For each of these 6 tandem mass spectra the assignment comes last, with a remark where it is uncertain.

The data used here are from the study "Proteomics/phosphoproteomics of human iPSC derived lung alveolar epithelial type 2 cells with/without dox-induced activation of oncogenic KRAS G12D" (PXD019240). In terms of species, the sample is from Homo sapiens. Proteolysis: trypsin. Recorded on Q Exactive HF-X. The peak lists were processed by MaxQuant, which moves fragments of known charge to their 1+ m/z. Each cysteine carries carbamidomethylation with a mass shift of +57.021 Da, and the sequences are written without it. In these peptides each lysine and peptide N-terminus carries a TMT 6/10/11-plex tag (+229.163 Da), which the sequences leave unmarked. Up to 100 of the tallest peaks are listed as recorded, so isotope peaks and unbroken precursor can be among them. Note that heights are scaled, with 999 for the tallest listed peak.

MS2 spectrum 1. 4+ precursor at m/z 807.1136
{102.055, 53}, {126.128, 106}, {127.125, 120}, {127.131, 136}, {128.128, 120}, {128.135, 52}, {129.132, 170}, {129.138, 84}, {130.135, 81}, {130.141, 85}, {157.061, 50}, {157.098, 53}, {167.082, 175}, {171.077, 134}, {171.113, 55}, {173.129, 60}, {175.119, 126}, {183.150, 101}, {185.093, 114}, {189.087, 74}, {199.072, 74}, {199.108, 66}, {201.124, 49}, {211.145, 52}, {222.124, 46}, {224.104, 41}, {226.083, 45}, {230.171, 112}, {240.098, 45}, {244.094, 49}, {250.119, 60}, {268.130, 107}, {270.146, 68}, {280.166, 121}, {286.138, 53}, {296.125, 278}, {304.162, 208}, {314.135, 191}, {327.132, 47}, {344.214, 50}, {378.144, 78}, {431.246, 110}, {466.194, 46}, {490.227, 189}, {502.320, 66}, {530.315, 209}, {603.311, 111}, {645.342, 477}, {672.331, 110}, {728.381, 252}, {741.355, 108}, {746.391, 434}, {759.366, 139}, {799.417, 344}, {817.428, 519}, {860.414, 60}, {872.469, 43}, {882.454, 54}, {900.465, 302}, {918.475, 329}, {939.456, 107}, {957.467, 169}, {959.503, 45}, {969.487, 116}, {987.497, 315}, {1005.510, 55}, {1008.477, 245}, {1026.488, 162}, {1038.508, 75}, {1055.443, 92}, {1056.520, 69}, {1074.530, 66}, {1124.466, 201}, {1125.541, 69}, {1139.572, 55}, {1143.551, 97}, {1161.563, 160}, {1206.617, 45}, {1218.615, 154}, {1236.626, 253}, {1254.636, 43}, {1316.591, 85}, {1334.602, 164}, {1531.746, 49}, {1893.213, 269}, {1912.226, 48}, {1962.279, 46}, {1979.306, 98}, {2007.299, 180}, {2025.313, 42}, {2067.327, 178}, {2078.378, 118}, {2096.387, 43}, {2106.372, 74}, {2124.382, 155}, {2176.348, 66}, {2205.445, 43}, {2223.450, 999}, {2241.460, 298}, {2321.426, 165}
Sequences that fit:
1. NSVDTATSSSLSTPSEPLS(ph)PTSS(ph)LGEER, probability 0.90
2. NSVDTATSSSLSTPSEPLS(ph)PTS(ph)SLGEER, probability 0.05
The doubt is over which residue is modified.
PTMs: phosphorylation on S19 and phosphorylation on S23 | Formula: C123[13C]4H212N33[15N]O59P2 | Calculated monoisotopic mass: 3224.4214 Da | Explained intensity: 60% | Taxon: Homo sapiens | Stretches of unproven order: S9-S19, P20-S23, G25-E26
Assignments under the best match: 817.428 (b6) | 645.342 (b4) | 746.391 (b5) | 799.417 (b6-H2O) | 918.475 (b7) | 987.497 (b8-H2O) | 900.465 (b7-H2O) | 296.125 (PSE-H2O internal) | 728.381 (b5-H2O) | 530.315 (b3) | 304.162 (y2) | 1124.466 (y10-H3PO4) | 314.135 (PSE internal) | 490.227 (y4) | 167.082 (PS-H2O internal) | 129.132 (reporter) | 957.467 (y9-H3PO4) | 1334.602 (y12-H3PO4) | 1161.563 (b10-H2O) | 759.366 (y7-H3PO4) | 127.131 (reporter) | 171.077 (TS-H2O internal) | 175.119 (y1) | 127.125 (reporter) | 128.128 (reporter) | 185.093 (PS internal) | 230.171 (tag ion) | 603.311 (y5) | 672.331 (y6-H3PO4) | 431.246 (b2) | 268.130 (STP-H2O internal) | 126.128 (reporter) | 183.150 (PL-CO internal) | 1055.443 (y9) | 130.141 (reporter) | 129.138 (reporter) | 130.135 (reporter) | 378.144 (PLS(ph) internal) | 189.087 (TS internal) | 199.108 (TP internal) | 502.320 (a3) | 1074.530 (b9-H2O) | 860.414 (y8-H3PO4) | 173.129 (SL-CO internal) | 1005.510 (b8) | 171.113 (LG internal) | 157.098 (PS-CO internal) | 102.055 (imm E) | 286.138 (STP internal) | 128.135 (reporter) | 211.145 (PL internal) | 344.214 (b1) | 201.124 (SL internal)

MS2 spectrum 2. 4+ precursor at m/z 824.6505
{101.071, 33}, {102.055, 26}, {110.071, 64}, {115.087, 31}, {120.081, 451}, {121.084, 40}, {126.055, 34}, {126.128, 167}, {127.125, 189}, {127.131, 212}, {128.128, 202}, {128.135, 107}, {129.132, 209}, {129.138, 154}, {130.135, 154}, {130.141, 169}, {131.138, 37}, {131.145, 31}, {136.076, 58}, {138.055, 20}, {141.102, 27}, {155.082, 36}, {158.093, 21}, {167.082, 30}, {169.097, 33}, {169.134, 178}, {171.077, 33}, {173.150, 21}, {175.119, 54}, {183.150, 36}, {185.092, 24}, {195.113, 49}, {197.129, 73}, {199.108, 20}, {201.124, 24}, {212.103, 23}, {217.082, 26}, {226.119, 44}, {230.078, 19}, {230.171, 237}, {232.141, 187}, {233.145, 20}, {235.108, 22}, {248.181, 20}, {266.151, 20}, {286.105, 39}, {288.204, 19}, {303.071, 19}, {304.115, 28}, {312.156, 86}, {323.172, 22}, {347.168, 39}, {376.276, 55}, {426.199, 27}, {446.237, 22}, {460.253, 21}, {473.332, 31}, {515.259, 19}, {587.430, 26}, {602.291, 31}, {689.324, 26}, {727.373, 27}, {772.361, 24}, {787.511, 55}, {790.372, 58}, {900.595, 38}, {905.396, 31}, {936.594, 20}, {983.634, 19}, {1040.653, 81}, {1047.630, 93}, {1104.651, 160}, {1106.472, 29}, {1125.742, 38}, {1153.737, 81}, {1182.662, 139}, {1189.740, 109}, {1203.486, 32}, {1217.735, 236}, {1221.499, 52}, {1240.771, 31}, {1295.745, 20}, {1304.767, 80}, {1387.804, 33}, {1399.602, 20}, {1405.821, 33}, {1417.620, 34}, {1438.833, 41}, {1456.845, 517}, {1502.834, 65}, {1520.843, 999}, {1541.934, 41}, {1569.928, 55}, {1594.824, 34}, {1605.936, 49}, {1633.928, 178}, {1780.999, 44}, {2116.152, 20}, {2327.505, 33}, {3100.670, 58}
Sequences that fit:
1. KAELM(ox)GISTDIFPVDNSDTSSS(ph)VDGR, probability 0.75
2. KAELM(ox)GISTDIFPVDNSDTSS(ph)SVDGR, probability 0.15
3. KAELM(ox)GISTDIFPVDNSDTS(ph)SSVDGR, probability 0.05
The doubt is over which residue is modified.
Taxon: Homo sapiens
Assignments under the best match: 1520.843 (b10) | 1456.845 (b10-CH4SO) | 120.081 (imm F) | 230.171 (tag ion) | 1217.735 (b7) | 127.131 (reporter) | 129.132 (reporter) | 128.128 (reporter) | 127.125 (reporter) | 232.141 (y2) | 169.134 (PV-CO internal) | 1633.928 (b11) | 130.141 (reporter) | 126.128 (reporter) | 1104.651 (b6) | 129.138 (reporter) | 130.135 (reporter) | 1189.740 (a7) | 128.135 (reporter) | 1047.630 (b5) | 312.156 (PVD internal) | 1153.737 (b7-CH4SO) | 1040.653 (b6-CH4SO) | 1304.767 (b8) | 197.129 (PV internal) | 1502.834 (b10-H2O) | 790.372 (y8-H3PO4) | 1569.928 (b11-CH4SO) | 787.511 (b3) | 175.119 (y1) | 1221.499 (y12-H3PO4) | 1605.936 (a11) | 1780.999 (b12) | 121.084 (imm F 13C) | 347.168 (y3) | 286.105 (STD-H2O internal) | 900.595 (b4) | 131.138 (reporter) | 1417.620 (y14-H3PO4) | 1405.821 (b9) | 1387.804 (b9-H2O) | 905.396 (y9-H3PO4) | 1240.771 (b8-CH4SO) | 602.291 (y6-H3PO4) | 131.145 (reporter) | 1106.472 (y11-H3PO4) | 304.115 (STD internal) | 426.199 (PVDN internal) | 102.055 (imm E) | 217.082 (TD internal) | 587.430 (b1) | 689.324 (y7-H3PO4) | 201.124 (IS internal) | 446.237 (y4) | 158.093 (y1-NH3) | 233.145 (y2 13C) | 983.634 (b5-CH4SO) | 515.259 (y5-H3PO4) | 230.078 (DN internal)

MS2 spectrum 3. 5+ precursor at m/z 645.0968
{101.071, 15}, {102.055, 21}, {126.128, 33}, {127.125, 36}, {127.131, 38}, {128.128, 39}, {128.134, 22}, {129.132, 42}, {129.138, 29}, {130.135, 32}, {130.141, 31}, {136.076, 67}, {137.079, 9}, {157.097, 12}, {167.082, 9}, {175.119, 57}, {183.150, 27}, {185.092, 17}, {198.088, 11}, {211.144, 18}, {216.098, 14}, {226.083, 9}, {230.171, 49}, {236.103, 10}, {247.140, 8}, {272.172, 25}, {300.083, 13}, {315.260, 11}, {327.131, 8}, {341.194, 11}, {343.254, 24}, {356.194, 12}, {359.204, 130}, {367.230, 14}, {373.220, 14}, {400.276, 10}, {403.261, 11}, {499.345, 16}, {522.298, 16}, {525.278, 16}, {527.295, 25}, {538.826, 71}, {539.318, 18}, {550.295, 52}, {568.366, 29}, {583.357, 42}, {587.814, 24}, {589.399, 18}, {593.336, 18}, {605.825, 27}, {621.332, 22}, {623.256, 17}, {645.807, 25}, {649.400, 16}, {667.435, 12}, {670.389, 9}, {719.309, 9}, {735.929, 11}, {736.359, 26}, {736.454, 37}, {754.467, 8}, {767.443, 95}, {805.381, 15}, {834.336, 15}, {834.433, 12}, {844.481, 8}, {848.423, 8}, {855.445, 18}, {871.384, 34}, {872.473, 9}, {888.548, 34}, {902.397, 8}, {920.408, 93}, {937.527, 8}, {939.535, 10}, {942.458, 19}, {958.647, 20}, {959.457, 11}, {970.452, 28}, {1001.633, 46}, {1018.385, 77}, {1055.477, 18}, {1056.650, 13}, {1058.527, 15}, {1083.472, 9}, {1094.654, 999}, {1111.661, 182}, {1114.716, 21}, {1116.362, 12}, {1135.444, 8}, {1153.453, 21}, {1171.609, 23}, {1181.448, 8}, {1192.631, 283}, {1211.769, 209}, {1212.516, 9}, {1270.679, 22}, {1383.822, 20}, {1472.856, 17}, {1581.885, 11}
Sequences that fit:
1. HGS(ph)GADS(ph)DYENTQSGDPLLGLEGKR, probability 0.95
PTMs: phosphorylation on S3 and phosphorylation on S7 | Formula: C123[13C]8H209N35[15N]2O53P2 | Calculated monoisotopic mass: 3220.4481 Da | Explained intensity: 29% | Taxon: Homo sapiens | Stretches of unproven order: G2-A5, S7-D8, Y9-Q13, G15-D16, G20-E22, G23-K24
Assignments: 1211.769 (y9) | 1018.385 (b8-H3PO4) | 136.076 (imm Y) | 175.119 (y1) | 550.295 (b4-H3PO4) | 230.171 (tag ion) | 1001.633 (y7) | 129.132 (reporter) | 128.128 (reporter) | 127.131 (reporter) | 127.125 (reporter) | 888.548 (y6) | 126.128 (reporter) | 130.135 (reporter) | 130.141 (reporter) | 129.138 (reporter) | 736.359 (b6-H3PO4) | 621.332 (b5-H3PO4) | 128.134 (reporter) | 102.055 (imm E) | 1114.716 (y8) | 1383.822 (y11) | 589.399 (y3) | 834.336 (b6) | 101.071 (imm Q) | 367.230 (b1) | 1116.362 (b8) | 735.929 (y12++) | 1581.885 (y13-NH3) | 719.309 (b5) | 137.079 (imm Y 13C) | 247.140 (b3-H3PO4++) | 1181.448 (b9-H3PO4)

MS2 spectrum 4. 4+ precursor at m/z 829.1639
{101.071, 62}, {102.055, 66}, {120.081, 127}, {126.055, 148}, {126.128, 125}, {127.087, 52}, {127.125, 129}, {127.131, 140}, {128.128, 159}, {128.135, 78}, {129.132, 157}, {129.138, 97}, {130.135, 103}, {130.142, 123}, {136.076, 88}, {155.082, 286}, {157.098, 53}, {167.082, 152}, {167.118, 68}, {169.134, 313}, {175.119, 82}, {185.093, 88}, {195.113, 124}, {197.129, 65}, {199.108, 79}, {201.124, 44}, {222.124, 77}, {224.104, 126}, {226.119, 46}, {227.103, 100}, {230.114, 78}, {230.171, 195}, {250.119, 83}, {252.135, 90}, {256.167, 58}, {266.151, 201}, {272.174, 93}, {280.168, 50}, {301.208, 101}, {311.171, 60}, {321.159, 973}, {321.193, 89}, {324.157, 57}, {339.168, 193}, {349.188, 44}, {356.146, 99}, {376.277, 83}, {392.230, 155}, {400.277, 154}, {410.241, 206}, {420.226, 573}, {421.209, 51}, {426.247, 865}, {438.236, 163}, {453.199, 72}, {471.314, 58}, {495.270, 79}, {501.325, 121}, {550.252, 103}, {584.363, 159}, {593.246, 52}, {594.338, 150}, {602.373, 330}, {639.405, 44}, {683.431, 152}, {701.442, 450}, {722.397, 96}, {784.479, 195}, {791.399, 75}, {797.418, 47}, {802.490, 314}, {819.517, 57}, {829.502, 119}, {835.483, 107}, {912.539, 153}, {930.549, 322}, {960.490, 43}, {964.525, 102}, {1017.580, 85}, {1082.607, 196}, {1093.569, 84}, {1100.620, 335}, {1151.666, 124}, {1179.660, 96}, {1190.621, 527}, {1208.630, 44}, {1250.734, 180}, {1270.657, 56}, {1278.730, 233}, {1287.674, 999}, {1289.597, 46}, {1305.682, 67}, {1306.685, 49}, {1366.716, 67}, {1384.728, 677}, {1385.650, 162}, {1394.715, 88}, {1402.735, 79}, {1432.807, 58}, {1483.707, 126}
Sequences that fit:
1. AVTTVTQST(ph)PVPGPSVPPPEELQVS(ph)PGPR, probability 0.95
PTMs: phosphorylation on T9 and phosphorylation on S25 | Formula: C137[13C]4H232N35[15N]O51P2 | Calculated monoisotopic mass: 3312.6247 Da | Explained intensity: 69% | Taxon: Homo sapiens | Stretches of unproven order: T9-V11, P12-P17, P18-V24, P26-G27
Assignments: 1287.674 (y12-H3PO4) | 426.247 (y4) | 1384.728 (y13-H3PO4) | 1190.621 (y11-H3PO4) | 701.442 (b5) | 1100.620 (b9-H3PO4) | 602.373 (b4) | 930.549 (b7) | 802.490 (b6) | 169.134 (PV-CO internal) | 155.082 (PG internal) | 230.171 (tag ion) | 784.479 (b6-H2O) | 339.168 (PGPS internal) | 438.236 (PGPSV internal) | 1385.650 (y12) | 128.128 (reporter) | 584.363 (b4-H2O) | 129.132 (reporter) | 400.277 (b2) | 912.539 (b7-H2O) | 167.082 (PS-H2O internal) | 683.431 (b5-H2O) | 594.338 (y6-H3PO4) | 127.131 (reporter) | 127.125 (reporter) | 126.128 (reporter) | 195.113 (PP internal) | 130.142 (reporter) | 501.325 (b3) | 835.483 (y8-H3PO4) | 130.135 (reporter) | 550.252 (PPPEE internal) | 964.525 (y9-H3PO4) | 301.208 (b1) | 227.103 (PE internal) | 356.146 (PEE internal) | 129.138 (reporter) | 722.397 (y7-H3PO4) | 272.174 (y2) | 252.135 (PGP internal) | 1394.715 (b11) | 185.093 (PS internal) | 1017.580 (b8) | 1093.569 (y10-H3PO4) | 175.119 (y1) | 199.108 (PE-CO internal) | 495.270 (y5-H3PO4) | 128.135 (reporter) | 230.114 (TQ internal) | 453.199 (PPEE internal) | 167.118 (PP-CO internal) | 1366.716 (a11) | 102.055 (imm E) | 197.129 (PV internal) | 101.071 (imm Q) | 324.157 (PPE internal) | 157.098 (PS-CO internal) | 593.246 (y5) | 127.087 (PG-CO internal) | 421.209 (PPPE internal) | 201.124 (VT internal)

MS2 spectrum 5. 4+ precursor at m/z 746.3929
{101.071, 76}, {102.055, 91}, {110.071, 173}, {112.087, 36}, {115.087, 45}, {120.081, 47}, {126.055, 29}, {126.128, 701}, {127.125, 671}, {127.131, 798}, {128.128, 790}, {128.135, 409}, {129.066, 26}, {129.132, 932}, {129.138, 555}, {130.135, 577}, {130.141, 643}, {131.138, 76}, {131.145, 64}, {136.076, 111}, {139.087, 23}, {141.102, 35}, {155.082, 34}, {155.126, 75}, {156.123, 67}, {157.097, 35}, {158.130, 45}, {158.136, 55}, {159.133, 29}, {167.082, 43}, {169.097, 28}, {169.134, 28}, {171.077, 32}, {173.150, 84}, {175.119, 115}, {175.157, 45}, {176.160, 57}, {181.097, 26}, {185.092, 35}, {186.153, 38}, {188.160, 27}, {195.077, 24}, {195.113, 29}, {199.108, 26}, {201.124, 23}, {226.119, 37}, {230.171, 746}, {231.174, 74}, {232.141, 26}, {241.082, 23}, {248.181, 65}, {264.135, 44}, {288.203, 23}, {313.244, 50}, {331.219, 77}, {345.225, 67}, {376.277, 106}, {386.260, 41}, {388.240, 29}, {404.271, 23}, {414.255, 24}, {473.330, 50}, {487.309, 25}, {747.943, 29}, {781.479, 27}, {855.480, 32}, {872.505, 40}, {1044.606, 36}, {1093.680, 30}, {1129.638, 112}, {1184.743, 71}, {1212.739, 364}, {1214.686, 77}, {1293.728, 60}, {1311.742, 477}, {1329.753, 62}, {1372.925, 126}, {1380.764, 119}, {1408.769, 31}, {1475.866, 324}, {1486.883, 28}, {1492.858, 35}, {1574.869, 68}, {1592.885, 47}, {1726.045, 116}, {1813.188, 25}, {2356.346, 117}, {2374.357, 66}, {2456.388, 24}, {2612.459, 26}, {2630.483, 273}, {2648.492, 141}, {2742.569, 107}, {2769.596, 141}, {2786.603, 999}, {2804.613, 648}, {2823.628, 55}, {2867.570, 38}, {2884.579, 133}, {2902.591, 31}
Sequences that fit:
1. TTPPTQKPPS(ph)PPMS(ph)GKGTLGR, probability 0.50
2. TTPPTQKPPS(ph)PPMSGKGT(ph)LGR, probability 0.25
3. TT(ph)PPTQKPPSPPMS(ph)GKGTLGR, probability 0.05
The doubt is over which residue is modified.
Taxon: Homo sapiens
Assignments under the best match: 129.132 (reporter) | 127.131 (reporter) | 128.128 (reporter) | 230.171 (tag ion) | 126.128 (reporter) | 127.125 (reporter) | 130.141 (reporter) | 130.135 (reporter) | 129.138 (reporter) | 1311.742 (y11-H3PO4) | 128.135 (reporter) | 1212.739 (b7) | 1475.866 (b10-H3PO4) | 175.119 (y1) | 331.219 (b1) | 1214.686 (y10-H3PO4) | 101.071 (imm Q) | 131.138 (reporter) | 231.174 (tag ion 13C) | 1184.743 (a7) | 345.225 (y3) | 131.145 (reporter) | 112.087 (imm R-NH3) | 855.480 (b6) | 232.141 (y2) | 414.255 (b2-H2O) | 404.271 (a2)

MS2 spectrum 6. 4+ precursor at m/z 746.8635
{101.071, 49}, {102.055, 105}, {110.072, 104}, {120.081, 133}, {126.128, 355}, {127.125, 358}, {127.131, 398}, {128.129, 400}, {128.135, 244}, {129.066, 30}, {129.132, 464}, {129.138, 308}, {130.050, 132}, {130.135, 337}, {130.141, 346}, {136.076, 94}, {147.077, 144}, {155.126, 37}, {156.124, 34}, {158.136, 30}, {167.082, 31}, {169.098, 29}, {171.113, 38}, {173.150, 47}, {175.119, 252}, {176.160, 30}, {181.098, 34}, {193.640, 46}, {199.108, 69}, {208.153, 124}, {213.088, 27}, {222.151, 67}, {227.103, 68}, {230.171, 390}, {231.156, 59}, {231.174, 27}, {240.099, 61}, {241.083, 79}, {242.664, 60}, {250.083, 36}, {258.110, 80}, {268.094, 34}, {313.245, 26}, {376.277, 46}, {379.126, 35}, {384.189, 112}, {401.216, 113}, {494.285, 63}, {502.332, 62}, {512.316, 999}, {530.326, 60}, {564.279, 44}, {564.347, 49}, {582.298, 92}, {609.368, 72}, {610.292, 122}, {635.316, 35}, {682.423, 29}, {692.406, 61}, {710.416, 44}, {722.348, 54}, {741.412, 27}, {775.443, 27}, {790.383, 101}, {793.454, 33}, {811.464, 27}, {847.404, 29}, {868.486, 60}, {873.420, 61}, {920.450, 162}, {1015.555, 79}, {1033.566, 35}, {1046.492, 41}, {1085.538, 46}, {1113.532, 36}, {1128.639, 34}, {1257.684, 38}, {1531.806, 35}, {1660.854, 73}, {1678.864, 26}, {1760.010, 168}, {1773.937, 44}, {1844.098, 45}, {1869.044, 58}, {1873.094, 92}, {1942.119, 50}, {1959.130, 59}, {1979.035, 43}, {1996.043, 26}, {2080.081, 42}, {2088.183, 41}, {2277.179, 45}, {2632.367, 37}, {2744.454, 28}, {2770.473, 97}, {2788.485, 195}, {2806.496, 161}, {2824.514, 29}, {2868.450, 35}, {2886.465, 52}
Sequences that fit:
1. RGS(ph)PTTGFIEQKGS(ph)PTSAYPER, probability 0.98
PTMs: phosphorylation on S3 and phosphorylation on S14 | Formula: C118[13C]8H202N32[15N]2O45P2 | Calculated monoisotopic mass: 2983.4248 Da | Explained intensity: 71% | Taxon: Homo sapiens | Stretches of unproven order: P4-F8, I9-S14, P15-T16, P20-E21
Assignments: 512.316 (b3-H3PO4) | 129.132 (reporter) | 128.129 (reporter) | 127.131 (reporter) | 230.171 (tag ion) | 127.125 (reporter) | 126.128 (reporter) | 130.141 (reporter) | 130.135 (reporter) | 129.138 (reporter) | 175.119 (y1) | 128.135 (reporter) | 920.450 (y8) | 120.081 (imm F) | 610.292 (b3) | 401.216 (y3) | 384.189 (y3-NH3) | 102.055 (imm E) | 790.383 (b5-H2O) | 136.076 (imm Y) | 582.298 (a3) | 258.110 (EQ internal) | 1015.555 (b8-H3PO4) | 1660.854 (y13-H3PO4) | 609.368 (b4-H3PO4) | 199.108 (PT internal) | 227.103 (PE internal) | 222.151 (b2++) | 240.099 (EQ-H2O internal) | 868.486 (b7-H3PO4) | 722.348 (y6) | 101.071 (imm Q) | 193.640 (b1++) | 1085.538 (a8) | 2277.179 (y19-H3PO4) | 710.416 (b5-H3PO4) | 1773.937 (y14-H3PO4) | 564.279 (y4) | 1046.492 (y10-H3PO4) | 171.113 (PT-CO internal) | 1257.684 (b10-H3PO4) | 1113.532 (b8) | 1531.806 (y12-H3PO4) | 635.316 (y5) | 181.098 (PT-H2O internal) | 1128.639 (b9-H3PO4) | 811.464 (b6-H3PO4) | 231.174 (tag ion 13C)